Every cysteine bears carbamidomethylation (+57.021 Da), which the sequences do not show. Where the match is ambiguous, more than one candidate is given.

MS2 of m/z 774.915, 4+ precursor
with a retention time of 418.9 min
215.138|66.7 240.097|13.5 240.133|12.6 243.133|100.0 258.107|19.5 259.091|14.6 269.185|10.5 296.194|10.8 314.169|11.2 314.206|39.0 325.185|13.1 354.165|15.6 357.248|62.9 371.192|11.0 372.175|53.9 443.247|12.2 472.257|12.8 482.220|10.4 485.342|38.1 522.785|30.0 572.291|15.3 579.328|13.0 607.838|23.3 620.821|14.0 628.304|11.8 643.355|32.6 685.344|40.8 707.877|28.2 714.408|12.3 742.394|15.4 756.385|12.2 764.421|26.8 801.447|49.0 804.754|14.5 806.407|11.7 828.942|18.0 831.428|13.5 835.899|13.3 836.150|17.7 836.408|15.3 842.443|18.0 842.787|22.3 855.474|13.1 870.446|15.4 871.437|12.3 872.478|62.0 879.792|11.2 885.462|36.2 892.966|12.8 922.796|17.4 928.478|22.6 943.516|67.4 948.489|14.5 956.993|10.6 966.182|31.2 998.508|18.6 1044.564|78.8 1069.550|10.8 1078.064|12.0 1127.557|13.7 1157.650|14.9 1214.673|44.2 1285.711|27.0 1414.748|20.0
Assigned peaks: 215.138 = LT internal; 240.097 = EQ-H2O internal; 243.133 = LE internal; 258.107 = EQ internal; 259.091 = EE internal; 296.194 = b3-H2O+; 314.169 = LEA internal; 314.206 = b3+; 354.165 = LEE-H2O internal; 357.248 = y3+; 371.192 = LEQ internal; 372.175 = LEE internal; 443.247 = b4+; 472.257 = y9++; 485.342 = y4+; 522.785 = y10++; 572.291 = b5+; 579.328 = y11++; 607.838 = y12++; 643.355 = y13++; 707.877 = y14++; 714.408 = y6+; 764.421 = y15++; 801.447 = y7+; 804.754 = y22+++; 828.942 = y16++; 842.443 = y23+++; 872.478 = y8+; 885.462 = y24+++; 892.966 = y17++; 928.478 = y25+++; 943.516 = y9+; 948.489 = y18-NH3++; 956.993 = y18++; 966.182 = y26+++; 1044.564 = y10+; 1069.550 = y20-NH3++; 1078.064 = y20++; 1157.650 = y11+; 1214.673 = y12+; 1285.711 = y13+; 1414.748 = y14+
First choice: SILEEIEKLEQQELEAGLTAASNDKPLK (0.99)
Mods: none
Molecular formula: C134H226N34O49
Intensity explained: 78%
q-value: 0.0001
Source protein: Wbp11/ELF5/Saf1 N-terminal domain-containing protein (TRIADDRAFT_53057, B3RN67)
Residues: 52-79

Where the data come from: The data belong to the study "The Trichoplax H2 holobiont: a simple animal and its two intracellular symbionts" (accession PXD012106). Species sampled: Trichoplax sp. H2. The protein sample was treated with trypsin for digestion. Fragmentation was carried out by HCD, with Q Exactive as the instrument.